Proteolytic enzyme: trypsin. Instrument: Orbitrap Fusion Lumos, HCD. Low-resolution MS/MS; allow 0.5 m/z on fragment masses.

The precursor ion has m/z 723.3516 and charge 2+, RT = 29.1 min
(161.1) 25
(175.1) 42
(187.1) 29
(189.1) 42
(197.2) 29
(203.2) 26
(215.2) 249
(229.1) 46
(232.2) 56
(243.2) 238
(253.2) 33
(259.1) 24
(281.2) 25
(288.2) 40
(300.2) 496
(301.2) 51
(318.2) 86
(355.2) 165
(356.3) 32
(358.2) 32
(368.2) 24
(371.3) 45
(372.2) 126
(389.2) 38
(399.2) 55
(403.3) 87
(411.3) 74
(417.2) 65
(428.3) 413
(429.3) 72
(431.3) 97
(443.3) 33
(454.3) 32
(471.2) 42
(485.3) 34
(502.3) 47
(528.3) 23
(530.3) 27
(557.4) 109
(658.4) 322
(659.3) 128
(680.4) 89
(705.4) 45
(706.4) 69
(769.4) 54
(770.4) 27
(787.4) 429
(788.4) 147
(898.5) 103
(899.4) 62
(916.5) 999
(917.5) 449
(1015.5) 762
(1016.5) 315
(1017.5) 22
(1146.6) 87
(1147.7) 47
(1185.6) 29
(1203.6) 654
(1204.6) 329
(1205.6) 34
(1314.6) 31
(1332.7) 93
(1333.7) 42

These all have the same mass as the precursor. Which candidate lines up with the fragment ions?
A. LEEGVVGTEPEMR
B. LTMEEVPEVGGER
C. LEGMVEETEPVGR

C, peptide LEGMVEETEPVGR.

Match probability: 99%
Explained peaks:
175.1: y(1)
232.2: y(2)
428.3: y(4)
557.4: y(5)
658.4: y(6)
787.4: y(7)
916.5: y(8)
1015.5: y(9)
1146.6: y(10)
1203.6: y(11)
1332.7: y(12)
243.2: b(2)
300.2: b(3)
431.3: b(4)
530.3: b(5)
411.3: y(4)-NH3
769.4: y(7)-H2O
898.5: y(8)-H2O
1185.6: y(11)-H2O
1314.6: y(12)-H2O
403.3: a(4)
502.3: a(5)
215.2: a(2) or y(2)-NH3
429.3: y(4) isotope
917.5: y(8) isotope
1016.5: y(9) isotope
1147.7: y(10) isotope
1204.6: y(11) isotope
1333.7: y(12) isotope